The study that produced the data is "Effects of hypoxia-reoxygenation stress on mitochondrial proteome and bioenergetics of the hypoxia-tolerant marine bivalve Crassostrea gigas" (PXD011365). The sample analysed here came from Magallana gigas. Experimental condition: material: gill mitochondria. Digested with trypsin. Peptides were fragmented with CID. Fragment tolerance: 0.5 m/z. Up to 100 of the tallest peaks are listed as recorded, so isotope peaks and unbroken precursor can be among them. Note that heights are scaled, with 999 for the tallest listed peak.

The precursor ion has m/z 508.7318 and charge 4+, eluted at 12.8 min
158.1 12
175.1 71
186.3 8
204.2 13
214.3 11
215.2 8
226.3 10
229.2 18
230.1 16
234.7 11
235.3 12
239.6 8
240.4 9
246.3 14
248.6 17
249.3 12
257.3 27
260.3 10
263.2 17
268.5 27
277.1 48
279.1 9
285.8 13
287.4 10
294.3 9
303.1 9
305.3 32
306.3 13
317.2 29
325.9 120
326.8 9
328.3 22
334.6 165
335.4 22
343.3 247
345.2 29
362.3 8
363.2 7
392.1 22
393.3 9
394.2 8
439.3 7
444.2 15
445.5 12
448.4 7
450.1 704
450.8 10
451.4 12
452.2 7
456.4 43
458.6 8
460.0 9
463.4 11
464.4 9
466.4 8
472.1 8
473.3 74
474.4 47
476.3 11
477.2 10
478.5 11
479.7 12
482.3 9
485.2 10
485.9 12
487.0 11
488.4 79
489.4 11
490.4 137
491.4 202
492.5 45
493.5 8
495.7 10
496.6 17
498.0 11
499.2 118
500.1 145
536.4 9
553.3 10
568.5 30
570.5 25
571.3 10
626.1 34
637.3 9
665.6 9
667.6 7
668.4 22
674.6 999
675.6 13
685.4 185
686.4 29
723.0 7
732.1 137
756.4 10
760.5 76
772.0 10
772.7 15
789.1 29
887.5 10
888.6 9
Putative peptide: GRNQGGDPDDPEAEQYRK - 90%
PTMs: none
Precursor mass error: -3.0 ppm
Backbone bonds with an ion: 7 of 17
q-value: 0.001
Ions assigned: 568.5 is y9^2, 626.1 is y10^2, 674.6 is y11^2, 450.1 is y11^3, 732.1 is y12^2, 488.4 is y12^3, 760.5 is y13^2, 789.1 is y14^2, 328.3 is b3, 456.4 is b4, 257.3 is b5^2, 685.4 is b7, 343.3 is b7^2, 686.4 is b7+i